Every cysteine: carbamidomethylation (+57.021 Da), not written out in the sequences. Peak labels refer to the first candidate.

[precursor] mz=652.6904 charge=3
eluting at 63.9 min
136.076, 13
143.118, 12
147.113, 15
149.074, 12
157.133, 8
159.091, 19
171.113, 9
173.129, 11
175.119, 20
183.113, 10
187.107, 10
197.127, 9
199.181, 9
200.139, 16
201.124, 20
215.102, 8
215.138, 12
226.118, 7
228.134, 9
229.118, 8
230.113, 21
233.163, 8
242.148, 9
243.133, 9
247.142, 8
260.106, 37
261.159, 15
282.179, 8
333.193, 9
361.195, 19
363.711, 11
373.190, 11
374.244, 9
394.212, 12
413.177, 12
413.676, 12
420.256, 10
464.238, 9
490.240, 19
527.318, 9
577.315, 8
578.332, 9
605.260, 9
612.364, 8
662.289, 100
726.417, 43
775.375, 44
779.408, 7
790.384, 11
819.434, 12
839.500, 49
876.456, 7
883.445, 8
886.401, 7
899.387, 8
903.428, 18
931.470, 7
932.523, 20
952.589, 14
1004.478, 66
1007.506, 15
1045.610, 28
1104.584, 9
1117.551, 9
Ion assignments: 175.119 (y1 +R), 361.195 (y2 +W), 490.240 (y3 +E), 605.260 (y4 +D), 662.289 (y5 +G), 775.375 (y6 +L), 903.428 (y7 +Q), 1004.478 (y8 +T), 1117.551 (y9 +I), 612.364 (b6), 726.417 (b7 +N), 363.711 (b7++), 839.500 (b8 +I), 420.256 (b8++), 952.589 (b9 +I), 527.318 (b10++ +T), 886.401 (y7-NH3), 143.118 (internal LG-CO), 171.113 (internal LG), 173.129 (internal LS-CO), 183.113 (internal LS-H2O), 187.107 (internal SV), 197.127 (internal IT-H2O), 200.139 (internal NI-CO), 201.124 (internal LS), 215.138 (internal IT), 228.134 (internal NI), 230.113 (internal TQ), 242.148 (internal QL), 159.091 (imm. W)
Sequence: KSPLSVNIITQLGDEWR
Reliability: 0.99
Mods: none
Elemental formula: C87H142N24O27
Precursor mass error: +0.9 ppm
Explained intensity: 61%
Bond coverage: 11 of 16
Protein match: Cytochrome P450 (PSYICH_LOCUS15436, A0A9P0DF42)
Location: 118-134
Protein's organism: Psylliodes chrysocephalus
Observed mass: 1955.049 Da
Order not shown by the fragments: K1-V6

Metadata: Sample organism: Psylliodes chrysocephalus. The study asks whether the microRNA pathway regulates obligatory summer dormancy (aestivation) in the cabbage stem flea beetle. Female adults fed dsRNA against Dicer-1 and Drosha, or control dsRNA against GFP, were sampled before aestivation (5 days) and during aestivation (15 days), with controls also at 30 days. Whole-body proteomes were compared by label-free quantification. Recorded for this sample: material: whole body, adult females (pool of 4). The protease used was trypsin. Recorded with HCD fragmentation (instrument: Q Exactive).